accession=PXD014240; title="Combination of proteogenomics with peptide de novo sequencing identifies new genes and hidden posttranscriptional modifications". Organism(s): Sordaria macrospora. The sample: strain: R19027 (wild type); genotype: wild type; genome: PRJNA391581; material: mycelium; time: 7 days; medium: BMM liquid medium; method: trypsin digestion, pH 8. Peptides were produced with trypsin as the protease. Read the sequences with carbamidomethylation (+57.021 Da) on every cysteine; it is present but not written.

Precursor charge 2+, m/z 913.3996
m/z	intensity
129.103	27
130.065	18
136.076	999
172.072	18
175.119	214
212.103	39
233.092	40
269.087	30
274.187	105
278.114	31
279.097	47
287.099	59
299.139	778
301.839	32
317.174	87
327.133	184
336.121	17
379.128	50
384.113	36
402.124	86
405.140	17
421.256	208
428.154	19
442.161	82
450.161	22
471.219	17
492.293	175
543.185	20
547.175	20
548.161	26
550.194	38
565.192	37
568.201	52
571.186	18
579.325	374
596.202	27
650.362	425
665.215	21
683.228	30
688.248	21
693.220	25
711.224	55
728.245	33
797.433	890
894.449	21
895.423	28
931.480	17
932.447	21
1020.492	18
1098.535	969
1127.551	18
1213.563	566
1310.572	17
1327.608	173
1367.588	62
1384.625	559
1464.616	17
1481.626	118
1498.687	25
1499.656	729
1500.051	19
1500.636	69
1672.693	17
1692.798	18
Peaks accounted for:
ion	m/z
y1 +R	175.119
y2 +V	274.187
y3 +F	421.256
y4 +A	492.293
y5 +S	579.325
y6 +A	650.362
y7 +F	797.433
y9 +WD	1098.535
y10 +D	1213.563
y11 +N	1327.608
y12 +G	1384.625
y13 +N[+0.9840]	1499.656
b2 +YY	327.133
b3 +N[+0.9840]	442.161
b6 +GND	728.245
y8-H2O	894.449
y8-NH3	895.423
y11-NH3	1310.572
y12-NH3	1367.588
b5-NH3	596.202
b6-NH3	711.224
a2	299.139
int. GN	172.072
int. YN[+0.9840]	279.097
int. N[+0.9840]GN	287.099
int. YN[+0.9840]G	336.121
int. N[+0.9840]GND	402.124
int. YN[+0.9840]GN	450.161
Imm-Y	136.076
Shortlist:
1. YYN[+0.9840]GNDWDFASAFVR [99%]
Modified residues: deamidation on N3 | Elemental formula: C85H108N20O26 | Calculated mass: 1824.7744 Da | Bonds covered: 12 of 14 | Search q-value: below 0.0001 | Organism: Sordaria macrospora | Order not shown by the fragments: W7-D8